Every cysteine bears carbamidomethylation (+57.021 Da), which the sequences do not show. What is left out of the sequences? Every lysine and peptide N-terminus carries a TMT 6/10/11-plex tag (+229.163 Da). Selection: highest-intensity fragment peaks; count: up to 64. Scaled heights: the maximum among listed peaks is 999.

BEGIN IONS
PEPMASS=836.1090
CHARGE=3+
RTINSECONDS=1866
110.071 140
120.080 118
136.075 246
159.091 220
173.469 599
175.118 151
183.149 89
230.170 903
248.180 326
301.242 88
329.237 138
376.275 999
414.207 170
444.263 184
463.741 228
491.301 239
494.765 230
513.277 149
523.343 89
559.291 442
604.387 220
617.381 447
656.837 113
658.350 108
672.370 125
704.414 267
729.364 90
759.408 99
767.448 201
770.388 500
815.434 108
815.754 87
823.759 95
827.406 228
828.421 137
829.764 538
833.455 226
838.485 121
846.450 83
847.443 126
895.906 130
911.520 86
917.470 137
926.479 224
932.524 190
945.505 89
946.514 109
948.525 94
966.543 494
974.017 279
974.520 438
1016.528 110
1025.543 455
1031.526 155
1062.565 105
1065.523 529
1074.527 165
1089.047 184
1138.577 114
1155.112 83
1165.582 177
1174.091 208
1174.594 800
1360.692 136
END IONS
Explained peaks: 136.075 Imm-Y, 159.091 Imm-W, 230.170 whole tag, 376.275 y1, 617.381 y4, 704.414 y5, 827.406 b6, 833.455 y6, 926.479 b7, 932.524 y7, 1025.543 b8
Candidates, best first:
- DAPGEQVVWTYVVESPSGK | 90%
Calculated mass: 2505.3157 Da; Cleavages seen: 8 of 18

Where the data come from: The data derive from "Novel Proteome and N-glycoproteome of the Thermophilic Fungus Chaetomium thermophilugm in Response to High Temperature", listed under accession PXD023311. Taxon: Thermochaetoides thermophila. The sample: strain: CGMCC 3.17990; material: mycelium; medium: CCM medium; time: 3 days growth; temperature: 30, 50 and 55 °C mixed in one TMT set; fraction: 15. Protease: trypsin. MS/MS on Q Exactive Plus, fragmentation by HCD.